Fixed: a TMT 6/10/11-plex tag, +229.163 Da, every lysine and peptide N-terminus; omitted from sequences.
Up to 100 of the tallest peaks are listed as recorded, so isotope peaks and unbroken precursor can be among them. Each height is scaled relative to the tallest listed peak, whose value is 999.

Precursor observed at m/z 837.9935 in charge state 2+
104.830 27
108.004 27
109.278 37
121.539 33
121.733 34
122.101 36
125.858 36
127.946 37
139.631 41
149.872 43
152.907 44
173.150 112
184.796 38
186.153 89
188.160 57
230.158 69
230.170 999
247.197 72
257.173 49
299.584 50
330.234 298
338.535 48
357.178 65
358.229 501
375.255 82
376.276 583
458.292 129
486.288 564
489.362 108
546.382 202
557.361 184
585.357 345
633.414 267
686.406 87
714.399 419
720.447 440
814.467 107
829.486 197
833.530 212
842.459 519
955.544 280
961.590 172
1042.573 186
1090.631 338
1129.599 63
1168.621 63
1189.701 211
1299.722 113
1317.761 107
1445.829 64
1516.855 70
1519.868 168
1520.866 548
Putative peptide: QQVEQLSSGLK
Conf.: 0.99
Backbone bonds with an ion: 10 of 10; Source protein: Nuclear mitotic apparatus protein 1 (NUMA1, A0A8I3N6X9); Protein's organism: Canis lupus
Matched peaks: 230.17 cleaved tag, 376.28 y1, 486.29 b2, 842.46 b5, 358.23 b1, 720.45 y5, 714.40 b4, 585.36 b3, 1090.63 y8, 330.23 a1, 955.54 b6, 633.41 y4, 833.53 y6, 1189.70 y9, 546.38 y3, 829.49 prec-NH3++, 1042.57 b7, 557.36 a3, 961.59 y7, 458.29 a2, 1299.72 b10, 489.36 y2, 1317.76 y10, 814.47 a5, 686.41 a4, 357.18 int QVE, 1129.60 b8, 1168.62 b9-H2O

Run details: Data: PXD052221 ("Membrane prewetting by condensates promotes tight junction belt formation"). Organism(s): Canis lupus familiaris. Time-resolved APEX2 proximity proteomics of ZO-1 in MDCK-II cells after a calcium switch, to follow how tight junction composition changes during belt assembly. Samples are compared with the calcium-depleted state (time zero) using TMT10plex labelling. Sample conditions: strain: MDCK-II. Proteolytic enzyme: trypsin. Instrument = Orbitrap Fusion Lumos.